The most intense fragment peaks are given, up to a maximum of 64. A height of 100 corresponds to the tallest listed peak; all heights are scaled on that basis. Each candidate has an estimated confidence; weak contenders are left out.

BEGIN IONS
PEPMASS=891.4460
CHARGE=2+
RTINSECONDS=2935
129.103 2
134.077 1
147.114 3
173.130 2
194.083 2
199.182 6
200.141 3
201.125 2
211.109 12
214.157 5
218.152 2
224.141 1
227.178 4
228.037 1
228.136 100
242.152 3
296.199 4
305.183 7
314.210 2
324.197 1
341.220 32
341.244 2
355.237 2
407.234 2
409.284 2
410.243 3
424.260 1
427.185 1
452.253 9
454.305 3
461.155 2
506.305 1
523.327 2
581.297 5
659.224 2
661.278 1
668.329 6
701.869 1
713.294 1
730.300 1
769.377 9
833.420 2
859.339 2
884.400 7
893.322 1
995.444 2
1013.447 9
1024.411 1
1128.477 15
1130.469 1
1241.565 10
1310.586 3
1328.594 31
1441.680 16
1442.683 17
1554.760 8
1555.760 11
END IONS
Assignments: y1 147.114, y2 218.152, y3 305.183, y4 452.253, y5 581.297, y6 668.329, y7 769.377, y8 884.400, y9 1013.447, y10 1128.477, y11 1241.565, y12 1328.594, y13 1441.680, y14 1554.760, b2 228.136, b3 341.220, b4 454.305, y1-H2O 129.103, y2-NH3 201.125, y9-H2O 995.444, y12-H2O 1310.586, b2-NH3 211.109, b3-NH3 324.197, b5-H2O 523.327, a2 200.141, internal II-CO 199.182, internal QI-CO 214.157, internal II 227.178, internal QI 242.152, internal IIS-H2O 296.199, internal IIS 314.210, internal QII 355.237, internal DEDT 461.155, y13+i 1442.683, y14+i 1555.760
Top hit: VQIISLDEDTSEFSAK
Est. probability: 0.99
PTMs: none | Calculated mass: 1780.8731 Da | Explained intensity: 91% | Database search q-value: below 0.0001 | From protein: DDB1- and CUL4-associated factor 7 (LOC113497522, A0A7E5VX35) | Neutral mass: 1780.877 Da | Stretches of unproven order: V1-Q2

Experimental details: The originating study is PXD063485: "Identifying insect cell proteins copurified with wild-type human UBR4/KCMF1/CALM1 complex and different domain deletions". Taxon: Trichoplusia ni. Conditions of this sample: strain: High Five cells; material: purified recombinant human UBR4/KCMF1/CALM1 complex with copurified insect proteins; extract: HisTrap affinity and size-exclusion purification. Proteolysis: trypsin. Mass spectrometer Orbitrap Exploris 480, fragmentation HCD.